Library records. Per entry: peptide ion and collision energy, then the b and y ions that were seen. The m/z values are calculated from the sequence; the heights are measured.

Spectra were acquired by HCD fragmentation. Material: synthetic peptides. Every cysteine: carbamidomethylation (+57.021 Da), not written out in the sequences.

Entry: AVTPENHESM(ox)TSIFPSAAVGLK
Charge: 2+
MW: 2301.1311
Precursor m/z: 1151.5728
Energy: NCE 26
MZ	Abund	Ion
260.197	76	y(2)
317.218	174	y(3)
416.287	91	y(4)
487.324	119	y(5)
558.361	69	y(6)
742.446	467	y(8)
749.358	112	b(7)
780.854	90	b(14)²⁺
878.400	122	b(8)
889.514	266	y(9)
902.949	215	y(17)²⁺
943.933	106	b(18)²⁺
1015.996	999	y(19)²⁺
1066.520	229	y(20)²⁺
1078.520	100	b(21)²⁺
1112.468	67	b(10)
1413.631	145	b(13)
1424.745	136	y(14)
1553.788	79	y(15)
1560.700	260	b(14)
1815.822	63	b(17)
$$$$

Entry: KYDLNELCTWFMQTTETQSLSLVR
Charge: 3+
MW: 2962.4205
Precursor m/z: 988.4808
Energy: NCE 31
MZ	Abund	Ion
175.119	442	y(1)
274.187	181	y(2)
387.271	125	y(3)
407.193	116	b(3)
474.303	614	y(4)
520.277	78	b(4)
587.388	224	y(5)
662.306	105	b(10)²⁺
674.420	718	y(6)
735.840	99	b(11)²⁺
763.362	154	b(6)
802.478	487	y(7)
876.446	321	b(7)
903.526	986	y(8)
1032.568	720	y(9)
1036.477	170	b(8)
1133.616	999	y(10)
1137.525	409	b(9)
1234.664	878	y(11)
1323.604	488	b(10)
1362.722	536	y(12)
1470.672	315	b(11)
1493.763	267	y(13)
1601.713	170	b(12)
1640.831	95	y(14)
$$$$

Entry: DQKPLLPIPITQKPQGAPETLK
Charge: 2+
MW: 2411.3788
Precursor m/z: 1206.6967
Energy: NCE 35
MZ	Abund	Ion
147.113	40	y(1)
244.093	322	b(2)
260.197	45	y(2)
361.245	114	y(3)
372.188	134	b(3)
469.241	119	b(4)
490.287	23	y(4)
582.325	254	b(5)
587.340	644	y(5)
649.359	11	y(12)²⁺
658.377	74	y(6)
695.409	540	b(6)
715.398	133	y(7)
754.428	279	y(14)²⁺
792.461	64	b(7)
843.457	20	y(8)
859.496	157	y(16)²⁺
905.545	128	b(8)
916.038	43	y(17)²⁺
940.510	999	y(9)
1021.106	170	y(19)²⁺
1068.605	171	y(10)
1085.154	49	y(20)²⁺
1115.682	14	b(10)
1196.663	42	y(11)
1297.711	76	y(12)
1410.795	14	y(13)
1507.848	188	y(14)
$$$$

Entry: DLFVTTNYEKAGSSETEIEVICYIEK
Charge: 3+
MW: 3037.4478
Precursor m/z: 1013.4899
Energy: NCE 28
MZ	Abund	Ion
229.118	479	b(2)
276.155	194	y(2)
376.187	999	b(3)
475.255	245	b(4)
552.303	149	y(4)
576.303	131	b(5)
712.333	483	y(5)
825.417	489	y(6)
924.486	535	y(7)
978.485	138	y(17)²⁺
1053.529	475	y(8)
1166.613	363	y(9)
1282.607	243	y(22)²⁺
1282.631	243	b(11)
1295.655	169	y(10)
$$$$

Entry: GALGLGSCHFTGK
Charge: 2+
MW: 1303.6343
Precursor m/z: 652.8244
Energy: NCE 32
MZ	Abund	Ion
129.066	53	b(2)
147.113	107	y(1)
204.134	214	y(2)
242.150	183	b(3)
299.171	540	b(4)
305.182	228	y(3)
375.174	10	y(6)²⁺
412.255	56	b(5)
418.690	34	y(7)²⁺
447.200	188	y(8)²⁺
452.250	185	y(4)
503.742	197	y(9)²⁺
532.253	438	y(10)²⁺
556.309	5	b(7)
588.795	320	y(11)²⁺
589.309	306	y(5)
624.314	33	y(12)²⁺
749.340	119	y(6)
836.372	185	y(7)
853.398	40	b(9)
893.393	999	y(8)
1000.467	46	b(10)
1006.477	199	y(9)
1063.499	530	y(10)
1101.515	35	b(11)
1176.583	59	y(11)
$$$$

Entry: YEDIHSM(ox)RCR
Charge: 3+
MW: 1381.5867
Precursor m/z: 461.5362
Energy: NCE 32
MZ	Abund	Ion
175.119	54	y(1)
293.113	185	b(2)
335.150	30	y(2)
363.163	90	y(5)²⁺
408.140	116	b(3)
431.692	203	y(6)²⁺
488.234	428	y(7)²⁺
491.251	9	y(3)
545.748	999	y(8)²⁺
610.269	933	y(9)²⁺
$$$$

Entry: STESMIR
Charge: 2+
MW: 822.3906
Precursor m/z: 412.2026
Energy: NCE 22
MZ	Abund	Ion
175.119	171	y(1)
189.087	365	b(2)
288.203	81	y(2)
368.687	110	y(6)²⁺
419.243	65	y(3)
506.276	405	y(4)
635.318	999	y(5)
736.366	27	y(6)
$$$$

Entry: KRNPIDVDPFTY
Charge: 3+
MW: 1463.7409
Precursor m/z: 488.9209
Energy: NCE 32
MZ	Abund	Ion
182.081	999	y(1)
248.653	27	b(4)²⁺
283.129	535	y(2)
305.195	32	b(5)²⁺
362.709	145	b(6)²⁺
399.246	51	b(3)
412.243	127	b(7)²⁺
469.756	713	b(8)²⁺
496.299	22	b(4)
518.283	256	b(9)²⁺
591.817	163	b(10)²⁺
609.383	58	b(5)
642.341	31	b(11)²⁺
724.410	226	b(6)
823.478	97	b(7)
938.505	551	b(8)
1035.558	25	b(9)
$$$$

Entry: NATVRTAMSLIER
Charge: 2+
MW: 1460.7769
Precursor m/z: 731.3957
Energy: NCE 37
MZ	Abund	Ion
175.119	999	y(1)
186.087	257	b(2)
287.135	274	b(3)
304.162	91	y(2)
417.246	69	y(3)
466.735	40	b(9)²⁺
538.798	34	y(9)²⁺
542.305	109	b(5)
588.332	54	y(10)²⁺
617.362	145	y(5)
638.856	20	y(11)²⁺
643.352	40	b(6)
674.374	35	y(12)²⁺
714.389	119	b(7)
748.402	181	y(6)
819.439	239	y(7)
845.430	70	b(8)
920.487	545	y(8)
932.462	283	b(9)
1045.546	392	b(10)
1158.630	328	b(11)
1287.673	232	b(12)
$$$$

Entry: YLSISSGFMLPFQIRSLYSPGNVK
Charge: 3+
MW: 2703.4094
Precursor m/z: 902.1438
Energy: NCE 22
MZ	Abund	Ion
277.155	348	b(2)
364.187	238	b(3)
477.271	68	b(4)
564.303	95	b(5)
651.335	50	b(6)
803.441	749	y(14)²⁺
859.983	389	y(15)²⁺
925.503	345	y(16)²⁺
999.037	211	y(17)²⁺
1027.548	522	y(18)²⁺
1071.064	589	y(19)²⁺
1099.549	64	b(10)
1114.580	999	y(20)²⁺
1171.122	182	y(21)²⁺
1214.638	668	y(22)²⁺
$$$$

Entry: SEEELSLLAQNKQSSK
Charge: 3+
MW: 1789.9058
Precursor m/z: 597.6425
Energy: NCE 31
MZ	Abund	Ion
147.113	135	y(1)
217.082	736	b(2)
234.145	69	y(2)
321.177	75	y(3)
346.124	155	b(3)
346.190	19	y(6)²⁺
445.738	150	y(8)²⁺
449.235	55	y(4)
475.167	76	b(4)
502.280	259	y(9)²⁺
558.822	162	y(10)²⁺
577.330	35	y(5)
602.338	669	y(11)²⁺
658.880	487	y(12)²⁺
691.373	124	y(6)
723.402	447	y(13)²⁺
787.923	999	y(14)²⁺
819.432	160	y(7)
852.444	54	y(15)²⁺
890.469	370	y(8)
1003.553	179	y(9)
1203.669	95	y(11)
$$$$

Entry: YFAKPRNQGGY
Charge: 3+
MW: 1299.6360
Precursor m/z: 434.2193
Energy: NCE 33
MZ	Abund	Ion
182.081	431	y(1)
239.103	110	y(2)
296.124	10	y(3)
311.139	181	b(2)
382.176	30	b(3)
396.193	36	y(7)²⁺
439.238	18	b(7)²⁺
460.241	141	y(8)²⁺
495.759	80	y(9)²⁺
503.267	13	b(8)²⁺
531.778	25	b(9)²⁺
560.288	75	b(10)²⁺
569.294	103	y(10)²⁺
694.327	30	y(6)
791.379	999	y(7)
919.474	76	y(8)
990.512	24	y(9)
$$$$